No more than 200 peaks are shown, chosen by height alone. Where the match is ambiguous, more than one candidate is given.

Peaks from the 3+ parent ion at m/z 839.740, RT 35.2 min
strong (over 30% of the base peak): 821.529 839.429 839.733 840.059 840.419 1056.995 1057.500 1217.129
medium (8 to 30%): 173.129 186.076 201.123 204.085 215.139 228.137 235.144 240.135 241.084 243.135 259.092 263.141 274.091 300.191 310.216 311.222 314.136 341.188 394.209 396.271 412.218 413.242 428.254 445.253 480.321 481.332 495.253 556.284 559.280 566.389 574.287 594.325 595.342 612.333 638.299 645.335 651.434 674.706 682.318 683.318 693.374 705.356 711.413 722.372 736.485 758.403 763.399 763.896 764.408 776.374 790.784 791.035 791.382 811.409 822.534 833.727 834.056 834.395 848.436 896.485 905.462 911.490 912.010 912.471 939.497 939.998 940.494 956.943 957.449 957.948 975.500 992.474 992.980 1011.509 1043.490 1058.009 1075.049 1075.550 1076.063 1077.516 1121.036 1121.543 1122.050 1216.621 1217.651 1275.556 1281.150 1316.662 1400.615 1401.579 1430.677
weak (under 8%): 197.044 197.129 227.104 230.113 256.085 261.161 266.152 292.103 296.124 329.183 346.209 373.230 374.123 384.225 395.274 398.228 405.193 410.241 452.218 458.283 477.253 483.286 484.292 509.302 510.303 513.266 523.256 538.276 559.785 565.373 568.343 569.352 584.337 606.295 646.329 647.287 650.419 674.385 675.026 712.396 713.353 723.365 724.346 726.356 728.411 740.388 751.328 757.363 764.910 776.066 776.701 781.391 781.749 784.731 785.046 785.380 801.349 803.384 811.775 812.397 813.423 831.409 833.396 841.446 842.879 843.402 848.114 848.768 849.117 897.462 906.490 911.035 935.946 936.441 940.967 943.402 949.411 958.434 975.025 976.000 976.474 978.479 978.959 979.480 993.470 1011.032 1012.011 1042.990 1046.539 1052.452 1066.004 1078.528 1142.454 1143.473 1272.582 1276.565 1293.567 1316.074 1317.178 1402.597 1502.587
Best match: LIRQQQEMEEDQRWLEKEE
Match confidence: probable
Elemental formula: C106H169N31O38S | Calculated monoisotopic mass: 2516.1966 Da | Matched intensity: 16% | Backbone bonds with an ion: 9 of 18 | Source protein: Focal adhesion kinase 1 (PTK2, Q05397) | Measured neutral mass: 2516.198 Da
Fragment assignments:
839.733	precursor(3+)
1056.995	b_16(2+)
1057.500	b_16(2+) iso1
1121.543	b_17(2+) iso1
259.092	y_2-H2O
1058.009	b_16(2+) iso2
1400.615	b_11
1121.036	b_17(2+)
992.474	b_15(2+)
834.395	precursor-H2O(3+) iso2
992.980	b_15(2+) iso1
559.280	y_8(2+)
834.056	precursor-H2O(3+) iso1
833.727	precursor-H2O(3+)
1122.050	b_17(2+) iso2
495.253	y_7(2+)
896.485	b_7
559.785	y_8(2+) iso1
405.193	y_3
935.946	b_14(2+)
936.441	b_14(2+) iso1
833.396	y_6
384.225	b_6(2+)

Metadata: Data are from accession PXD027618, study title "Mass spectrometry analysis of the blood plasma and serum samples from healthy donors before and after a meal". The sample comes from Homo sapiens. Recorded for this sample: material: blood serum; clinical group: healthy; extract: endogenous peptides (below 10 kDa ultrafiltrate, C18 desalted). Prep note: protease digestion skipped. The instrument in this experiment was Q Exactive HF.